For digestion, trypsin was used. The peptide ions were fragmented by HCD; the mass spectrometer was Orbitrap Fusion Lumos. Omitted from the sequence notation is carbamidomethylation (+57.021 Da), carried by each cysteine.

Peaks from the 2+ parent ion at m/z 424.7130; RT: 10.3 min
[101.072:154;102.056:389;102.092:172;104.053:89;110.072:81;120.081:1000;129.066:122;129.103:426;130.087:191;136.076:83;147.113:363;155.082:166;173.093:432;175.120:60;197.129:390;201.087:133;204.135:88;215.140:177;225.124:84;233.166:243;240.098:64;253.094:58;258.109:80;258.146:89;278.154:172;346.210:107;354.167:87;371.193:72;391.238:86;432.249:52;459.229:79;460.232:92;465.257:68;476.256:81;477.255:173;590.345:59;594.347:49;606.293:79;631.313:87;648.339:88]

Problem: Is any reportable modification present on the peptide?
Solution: None.

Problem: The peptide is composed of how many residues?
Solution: The peptide has 7 residues.

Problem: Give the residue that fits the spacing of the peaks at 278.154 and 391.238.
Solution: They sit 113.084 apart, and that matches leucine or isoleucine (L/I) (residue mass 113.084).

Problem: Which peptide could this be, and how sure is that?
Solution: AEQEIMK 95%

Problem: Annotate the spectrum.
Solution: a2 = 173.093, y1-H2O = 129.103, Imm-E = 102.056, y1 = 147.113, y1-NH3 = 130.087, y2 = 278.154, Imm-Q = 101.072, b2 = 201.087, Imm-M = 104.053, y5 = 648.339, y5-NH3 = 631.313, y3 = 391.238, int QEI = 371.193

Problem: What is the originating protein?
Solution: Insulin-like growth factor 2 mRNA-binding protein 1 (IGF2BP1, Q9NZI8), residues 339 to 345.

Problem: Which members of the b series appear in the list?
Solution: b2.

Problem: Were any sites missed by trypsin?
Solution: None were missed.

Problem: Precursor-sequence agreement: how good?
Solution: Theoretical m/z = 424.7128, thus error = +0.6 ppm.